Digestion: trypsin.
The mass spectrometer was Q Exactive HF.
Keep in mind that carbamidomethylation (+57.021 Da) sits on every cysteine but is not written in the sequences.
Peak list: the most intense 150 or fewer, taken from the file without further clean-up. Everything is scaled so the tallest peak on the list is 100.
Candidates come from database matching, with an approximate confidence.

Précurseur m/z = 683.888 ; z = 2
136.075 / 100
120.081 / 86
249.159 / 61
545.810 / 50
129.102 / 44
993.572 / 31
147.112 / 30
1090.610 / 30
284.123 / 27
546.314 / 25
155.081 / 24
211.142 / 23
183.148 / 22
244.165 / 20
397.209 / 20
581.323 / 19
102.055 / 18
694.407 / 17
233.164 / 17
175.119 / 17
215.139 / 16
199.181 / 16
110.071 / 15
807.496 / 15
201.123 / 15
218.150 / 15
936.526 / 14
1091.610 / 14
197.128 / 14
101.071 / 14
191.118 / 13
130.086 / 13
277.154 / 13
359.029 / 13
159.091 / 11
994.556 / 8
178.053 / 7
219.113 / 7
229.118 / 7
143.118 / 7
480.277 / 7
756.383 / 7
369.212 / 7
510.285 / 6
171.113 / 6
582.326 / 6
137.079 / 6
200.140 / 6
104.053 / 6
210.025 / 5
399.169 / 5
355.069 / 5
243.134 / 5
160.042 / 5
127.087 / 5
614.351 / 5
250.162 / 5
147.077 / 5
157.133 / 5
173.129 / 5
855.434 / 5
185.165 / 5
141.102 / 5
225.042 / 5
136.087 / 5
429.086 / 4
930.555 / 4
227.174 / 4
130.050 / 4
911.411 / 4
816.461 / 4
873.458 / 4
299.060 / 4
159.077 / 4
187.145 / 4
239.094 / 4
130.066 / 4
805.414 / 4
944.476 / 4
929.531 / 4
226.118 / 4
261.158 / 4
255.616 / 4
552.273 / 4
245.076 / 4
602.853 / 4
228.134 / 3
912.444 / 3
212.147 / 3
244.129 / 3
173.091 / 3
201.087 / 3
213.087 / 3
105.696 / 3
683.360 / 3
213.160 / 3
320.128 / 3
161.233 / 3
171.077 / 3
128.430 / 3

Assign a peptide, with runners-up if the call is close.
YLPGELLTYVAK (secure)

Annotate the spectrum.
immonium E at 102.06 | y1-H2O at 129.10 | y1-NH3 at 130.09 | immonium Y at 136.08 | immonium Y M+1 at 137.08 | y1 at 147.11 | y2-H2O at 200.14 | y2-NH3 at 201.12 | y2 at 218.15 | a2 at 249.16 | a2 M+1 at 250.16 | b2 at 277.15 | int PGE at 284.12 | int LPGE at 397.21 | y4 at 480.28 | y10 2+ at 545.81 | y10 2+ M+1 at 546.31 | y5 at 581.32 | y5 M+1 at 582.33 | y6 at 694.41 | y7 at 807.50 | y8 at 936.53 | y9 at 993.57 | y10 at 1090.61 | y10 M+1 at 1091.61

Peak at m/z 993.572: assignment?
Assignment for m/z 993.572: y9, i.e. the last 9 residues (GELLTYVAK), charge 1+.

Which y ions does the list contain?
y1, y2, y4, y5, y6, y7, y8, y9 and y10.

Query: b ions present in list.
b2.

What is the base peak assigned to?
The ion immonium Y gives the peak at m/z 136.075; it corresponds to the immonium ion of tyrosine.